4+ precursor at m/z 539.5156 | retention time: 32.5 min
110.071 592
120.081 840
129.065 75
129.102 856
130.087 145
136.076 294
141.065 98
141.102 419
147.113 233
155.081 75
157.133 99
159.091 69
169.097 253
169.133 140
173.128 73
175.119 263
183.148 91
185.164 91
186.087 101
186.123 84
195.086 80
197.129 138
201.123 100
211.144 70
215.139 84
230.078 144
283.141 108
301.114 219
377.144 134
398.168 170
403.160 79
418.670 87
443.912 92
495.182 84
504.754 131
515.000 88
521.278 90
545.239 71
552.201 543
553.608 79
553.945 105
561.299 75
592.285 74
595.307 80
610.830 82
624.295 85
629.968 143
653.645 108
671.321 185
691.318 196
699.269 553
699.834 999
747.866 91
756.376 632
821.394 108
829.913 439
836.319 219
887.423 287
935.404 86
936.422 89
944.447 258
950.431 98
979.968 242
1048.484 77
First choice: VPANDFIGHRIVHFGC(+57.02)C(+57.02)R (confidence 99%)
Modified residues: carbamidomethylation on C16 and carbamidomethylation on C17 | Molecular formula: C94H143N31O24S2 | Bonds covered: 14 of 17 | Order not fixed by the main ion series: V1-P2, H9-R10
Marked peaks: 175.119 (y1), 495.182 (y3), 552.201 (y4), 699.269 (y5), 836.319 (y6), 418.670 (y6 2+), 935.404 (y7), 1048.484 (y8), 671.321 (y10 2+), 699.834 (y11 2+), 756.376 (y12 2+), 829.913 (y13 2+), 553.608 (y13 3+), 887.423 (y14 2+), 944.447 (y15 2+), 629.968 (y15 3+), 979.968 (y16 2+), 653.645 (y16 3+), 197.129 (b2), 610.830 (b11 2+), 691.318 (y11-NH3 2+), 747.866 (y12-NH3 2+), 821.394 (y13-NH3 2+), 169.133 (a2), 141.102 (internal PA-CO), 169.097 (internal PA), 186.087 (internal AN), 195.086 (internal GH), 230.078 (internal ND), 283.141 (internal PAN), 301.114 (internal AND), 377.144 (internal NDF), 398.168 (internal PAND), 545.239 (internal PANDF), 110.071 (immonium H), 120.081 (immonium F), 553.945 (y13 3+ 13C)

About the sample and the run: Recorded for this sample: run type: standard. Fragmentation = HCD. Material: synthetic peptides.